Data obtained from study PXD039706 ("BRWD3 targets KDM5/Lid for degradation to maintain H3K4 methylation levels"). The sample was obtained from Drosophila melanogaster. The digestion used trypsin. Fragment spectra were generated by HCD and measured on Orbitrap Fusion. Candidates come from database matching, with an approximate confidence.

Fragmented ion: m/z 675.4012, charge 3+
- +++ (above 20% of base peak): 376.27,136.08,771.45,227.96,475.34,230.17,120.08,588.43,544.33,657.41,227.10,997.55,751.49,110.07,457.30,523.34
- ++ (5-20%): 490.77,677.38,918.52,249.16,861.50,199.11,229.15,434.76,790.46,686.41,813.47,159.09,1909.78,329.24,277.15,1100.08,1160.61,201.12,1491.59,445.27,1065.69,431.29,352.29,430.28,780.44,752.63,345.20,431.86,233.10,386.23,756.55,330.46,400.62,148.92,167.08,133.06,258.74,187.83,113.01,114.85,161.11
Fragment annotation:
immonium Y	136.08
internal PE-CO	199.11
internal SI	201.12
internal PE	227.10
whole tag	230.17
internal YL-CO	249.16
internal YL	277.15
b(1)	329.24
y(1)	376.27
b(2)	457.30
y(2)	475.34
b(3)	544.33
y(3)	588.43
b(4)	657.41
y(4)	751.49
b(5)	771.45
b(7)	997.55
b(8)	1160.61
Candidate sequences:
  (tmt)-VQSINPEYLYLVK(tmt) - very strong, 99%
Mods: a TMT 6/10/11-plex tag on the N-terminus and a TMT 6/10/11-plex tag on K13; Elemental formula: C90[13C]8H156N18[15N]2O25; Calculated monoisotopic mass: 2023.1760 Da; Precursor error: +2.9 ppm; Share of listed intensity explained: 55%; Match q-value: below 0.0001; Neutral mass: 2023.182 Da; Stretches of unproven order: P6-E7